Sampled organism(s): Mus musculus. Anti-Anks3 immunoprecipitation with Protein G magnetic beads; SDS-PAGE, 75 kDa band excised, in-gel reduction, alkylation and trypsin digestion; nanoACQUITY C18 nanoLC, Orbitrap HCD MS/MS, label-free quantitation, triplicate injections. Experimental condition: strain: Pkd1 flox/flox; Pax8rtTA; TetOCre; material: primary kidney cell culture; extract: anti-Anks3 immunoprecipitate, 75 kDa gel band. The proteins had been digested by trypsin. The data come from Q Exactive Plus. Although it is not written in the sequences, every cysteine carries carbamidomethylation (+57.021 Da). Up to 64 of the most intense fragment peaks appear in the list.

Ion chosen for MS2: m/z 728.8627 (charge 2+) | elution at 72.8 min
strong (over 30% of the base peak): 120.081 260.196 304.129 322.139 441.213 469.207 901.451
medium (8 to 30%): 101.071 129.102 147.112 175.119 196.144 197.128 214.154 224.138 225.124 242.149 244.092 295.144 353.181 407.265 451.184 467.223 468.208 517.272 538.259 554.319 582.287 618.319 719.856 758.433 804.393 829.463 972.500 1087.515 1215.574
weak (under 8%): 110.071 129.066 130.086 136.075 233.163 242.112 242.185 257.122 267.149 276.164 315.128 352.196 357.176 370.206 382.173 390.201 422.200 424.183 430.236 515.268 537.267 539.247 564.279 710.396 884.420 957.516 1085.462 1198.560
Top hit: QLQDAPWTSGPTR (secure)
Modified residues: none | Elemental formula: C63H97N19O21 | Calculated mass: 1455.7106 Da | Precursor error: +0.1 ppm | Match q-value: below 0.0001 | Precursor neutral mass: 1455.711 Da | Order taken from the database: Q1-L2, D4-A5, G10-P11
Peak assignments: 901.451: y_8 | 1215.574: y_11 | 1087.515: y_10 | 214.154: a_2 | 468.208: b_4-NH3 | 719.856: precursor-H2O++ | 101.071: a_1 | 175.119: y_1 | 618.319: y_6 | 353.181: b_3-NH3 | 224.138: b_2-H2O | 467.223: b_4-H2O | 804.393: y_7 | 242.149: b_2 | 244.092: int(QD) | 517.272: y_5 | 538.259: b_5-H2O | 225.124: b_2-NH3 | 430.236: y_4 | 315.128: int(QDA) | 539.247: b_5-NH3 | 276.164: y_2 | 884.420: y_8-NH3 | 242.112: int(SGP) | 352.196: b_3-H2O | 370.206: b_3 | 357.176: int(LQD)